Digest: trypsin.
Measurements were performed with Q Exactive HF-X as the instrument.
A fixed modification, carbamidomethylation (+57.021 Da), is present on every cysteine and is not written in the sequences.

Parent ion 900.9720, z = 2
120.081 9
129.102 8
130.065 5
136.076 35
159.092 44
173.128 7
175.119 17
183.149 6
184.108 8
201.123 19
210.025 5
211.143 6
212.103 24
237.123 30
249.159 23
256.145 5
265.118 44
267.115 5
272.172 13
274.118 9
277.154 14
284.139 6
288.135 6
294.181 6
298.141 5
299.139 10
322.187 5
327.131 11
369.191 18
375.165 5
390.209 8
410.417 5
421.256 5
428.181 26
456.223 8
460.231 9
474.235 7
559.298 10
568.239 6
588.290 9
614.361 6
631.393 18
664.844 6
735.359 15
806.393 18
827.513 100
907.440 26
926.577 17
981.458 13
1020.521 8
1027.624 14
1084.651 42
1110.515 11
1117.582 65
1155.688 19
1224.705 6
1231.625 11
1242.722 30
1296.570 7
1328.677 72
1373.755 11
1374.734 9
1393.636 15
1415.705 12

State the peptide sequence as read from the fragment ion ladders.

The precursor appears at m/z 900.9720 with charge 2+; its neutral mass is 1799.929 Da.

Start at 19.018 (water plus a proton) and follow the y series from the C-terminus:
y1 175.119: +156.101 = R
y2 322.187: +147.068 = F
y3 421.256: +99.069 = V
y5 631.393: +210.137 = a gap that fits L/I + P (order open)
y7 827.513: +196.120 = a gap that fits P + V (order open)
y8 926.577: +99.064 = V
y9 1027.624: +101.047 = T
y10 1084.651: +57.027 = G
y11 1155.688: +71.037 = A
y12 1242.722: +87.034 = S
y13 1373.755: +131.033 = M
Final y -> MH+: 427.18 = a gap (residues unknown)

b-ion series, N-terminus onward, starting at 1.007 (a proton):
b2 265.118: +264.111 = a gap that fits T + Y (order open)
b3 428.181: +163.063 = Y

These singly charged ions give only part of the sequence: [264.111]YMSAGTV[196.120][210.137]VFR.

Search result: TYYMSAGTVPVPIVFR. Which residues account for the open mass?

264.111 Da is TY, whose residues add up to 264.111.
196.120 Da is PV, whose residues add up to 196.121.
210.137 Da is PI, whose residues add up to 210.137.
The whole peptide comes to 1799.928 Da, against 1799.929 measured.

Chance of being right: 99%
Peak assignments: 827.513 = y7, 265.118 = b2, 1084.651 = y10, 136.076 = imm Y, 237.123 = a2, 1242.722 = y12, 428.181 = b3, 1155.688 = y11, 201.123 = internal-TV, 631.393 = y5, 926.577 = y8, 175.119 = y1, 1027.624 = y9, 327.131 = internal-YY, 1373.755 = y13, 299.139 = internal-YY-28, 120.081 = imm F, 173.128 = internal-TV-28, 211.143 = internal-PI, 614.361 = y5-17, 1224.705 = y12-18, 294.181 = internal-PVP, 183.149 = internal-PI-28, 322.187 = y2, 421.256 = y3